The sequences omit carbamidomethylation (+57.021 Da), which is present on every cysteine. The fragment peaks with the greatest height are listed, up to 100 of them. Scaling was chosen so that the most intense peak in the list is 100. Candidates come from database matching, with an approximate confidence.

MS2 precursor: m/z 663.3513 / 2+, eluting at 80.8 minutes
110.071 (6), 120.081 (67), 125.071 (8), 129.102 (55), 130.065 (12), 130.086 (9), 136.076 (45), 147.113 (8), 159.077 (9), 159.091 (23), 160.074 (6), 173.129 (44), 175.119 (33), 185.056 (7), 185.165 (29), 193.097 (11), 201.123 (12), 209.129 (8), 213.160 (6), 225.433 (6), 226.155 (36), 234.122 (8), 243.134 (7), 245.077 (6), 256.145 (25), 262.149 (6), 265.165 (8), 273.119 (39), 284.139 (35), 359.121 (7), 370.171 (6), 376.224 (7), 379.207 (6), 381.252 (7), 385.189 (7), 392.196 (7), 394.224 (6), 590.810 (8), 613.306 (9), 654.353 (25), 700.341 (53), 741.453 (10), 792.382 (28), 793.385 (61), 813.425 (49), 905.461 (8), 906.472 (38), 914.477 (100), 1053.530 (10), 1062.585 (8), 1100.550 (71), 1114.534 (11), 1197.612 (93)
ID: KPWTLSFSFGR
How sure: secure, 99%
Modified residues: none
Calculated monoisotopic mass: 1324.6928 Da
Precursor error: -3.6 ppm
Matched intensity: 58%
Bonds covered: 8 of 10
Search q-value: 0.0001
Peak labels:
- 120.081: imm(F)
- 159.091: imm(W)
- 173.129: int. LS-CO
- 175.119: y1
- 201.123: int. LS
- 209.129: b2-NH3
- 226.155: b2
- 256.145: int. PW-CO
- 284.139: int. PW
- 379.207: y3
- 385.189: int. PWT
- 394.224: b3-H2O
- 613.306: y5
- 654.353: prec-H2O 2+
- 700.341: y6
- 813.425: y7
- 914.477: y8
- 1100.550: y9
- 1197.612: y10

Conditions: The sample material stems from Solanum lycopersicum. Protein digestion was performed with trypsin. The instrument in this experiment was Q Exactive.